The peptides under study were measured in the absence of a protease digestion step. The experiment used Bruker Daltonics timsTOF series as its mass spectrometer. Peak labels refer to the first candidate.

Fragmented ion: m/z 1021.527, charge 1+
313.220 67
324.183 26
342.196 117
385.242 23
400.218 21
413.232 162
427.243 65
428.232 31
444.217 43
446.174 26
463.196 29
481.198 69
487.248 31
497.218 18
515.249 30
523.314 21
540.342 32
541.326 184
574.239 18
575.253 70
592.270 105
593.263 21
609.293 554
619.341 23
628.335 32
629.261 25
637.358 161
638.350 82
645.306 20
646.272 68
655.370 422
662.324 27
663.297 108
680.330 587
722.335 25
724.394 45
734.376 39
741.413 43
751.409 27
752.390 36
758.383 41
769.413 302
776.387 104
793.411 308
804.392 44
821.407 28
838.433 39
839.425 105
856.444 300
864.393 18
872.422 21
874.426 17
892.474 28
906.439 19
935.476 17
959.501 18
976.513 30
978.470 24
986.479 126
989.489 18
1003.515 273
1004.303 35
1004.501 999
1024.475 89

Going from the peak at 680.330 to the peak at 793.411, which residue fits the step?
Observed 113.081, residue mass 113.084, matched to leucine or isoleucine (L/I).

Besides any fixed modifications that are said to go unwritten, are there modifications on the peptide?
The answer is no.

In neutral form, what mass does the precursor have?
By the relation M = (m/z − 1.00728) × 1, M is 1020.520 Da.

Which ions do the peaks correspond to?
313.220  internal IAK
342.196  b3
385.242  a4
413.232  b4
444.217  internal KNNS
481.198  y4
523.314  b5-H2O
541.326  b5
592.270  y5-NH3
593.263  y5-NH3 M+1
609.293  y5
637.358  b6-H2O
638.350  b6-NH3
655.370  b6
662.324  y6-H2O
663.297  y6-NH3
680.330  y6
741.413  a7
751.409  b7-H2O
752.390  b7-NH3
769.413  b7
776.387  y7-NH3
793.411  y7
838.433  b8-H2O
839.425  b8-NH3
856.444  b8
892.474  y8
1003.515  precursor-H2O
1004.501  precursor-NH3

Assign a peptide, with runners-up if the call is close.
1. EVIAKNNSF (confident, 99%)

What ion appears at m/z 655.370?
The peak at m/z 655.370 belongs to b6, i.e. the first 6 residues (EVIAKN), charge 1+.

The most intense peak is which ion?
The peak at m/z 1004.501 belongs to precursor-NH3, i.e. the whole peptide after loss of ammonia.

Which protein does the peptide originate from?
DNA mismatch repair protein Msh2 (MSH2, P43246), residues 914 to 922.

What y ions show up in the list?
y4, y5, y6, y7 and y8.